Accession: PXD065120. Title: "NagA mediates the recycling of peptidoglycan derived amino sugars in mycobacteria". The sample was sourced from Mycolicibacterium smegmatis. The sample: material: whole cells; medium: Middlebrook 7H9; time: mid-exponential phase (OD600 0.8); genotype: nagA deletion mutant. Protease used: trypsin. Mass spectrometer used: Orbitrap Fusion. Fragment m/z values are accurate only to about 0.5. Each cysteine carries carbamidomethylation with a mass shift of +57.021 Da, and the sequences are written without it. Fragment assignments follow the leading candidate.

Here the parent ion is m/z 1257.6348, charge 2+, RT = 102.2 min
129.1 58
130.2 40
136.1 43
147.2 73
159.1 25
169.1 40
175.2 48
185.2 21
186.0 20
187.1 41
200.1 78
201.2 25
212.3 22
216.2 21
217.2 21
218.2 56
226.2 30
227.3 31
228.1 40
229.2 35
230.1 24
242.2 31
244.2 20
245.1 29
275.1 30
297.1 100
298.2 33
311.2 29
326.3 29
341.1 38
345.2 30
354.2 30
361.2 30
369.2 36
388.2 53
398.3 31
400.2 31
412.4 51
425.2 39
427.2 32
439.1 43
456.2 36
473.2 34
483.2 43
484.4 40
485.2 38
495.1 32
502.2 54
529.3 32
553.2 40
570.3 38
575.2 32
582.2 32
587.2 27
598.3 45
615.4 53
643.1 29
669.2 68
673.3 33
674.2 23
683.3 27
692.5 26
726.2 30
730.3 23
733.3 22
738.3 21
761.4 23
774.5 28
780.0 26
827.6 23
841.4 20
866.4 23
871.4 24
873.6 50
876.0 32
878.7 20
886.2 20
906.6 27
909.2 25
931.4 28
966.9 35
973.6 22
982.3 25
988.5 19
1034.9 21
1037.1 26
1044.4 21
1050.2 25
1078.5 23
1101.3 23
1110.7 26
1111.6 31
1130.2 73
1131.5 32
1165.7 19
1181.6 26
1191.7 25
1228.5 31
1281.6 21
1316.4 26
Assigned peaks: y1 (175.2); y3 (439.1); y5 (673.3); y6 (774.5); y7 (873.6); b2 (129.1); b4 (354.2); b5 (425.2); b6 (553.2); b8-H2O (761.4); a4 (326.3); a9 (866.4); Imm-Y (136.1)
Candidates, best first:
#1 AGQPAQPEDLIDVAHVVTAYYTR (prob. 90%)
Calculated monoisotopic mass: 2513.2551 Da | Mass error: -0.0 ppm | Explained intensity: 15% | Precursor neutral mass: 2513.255 Da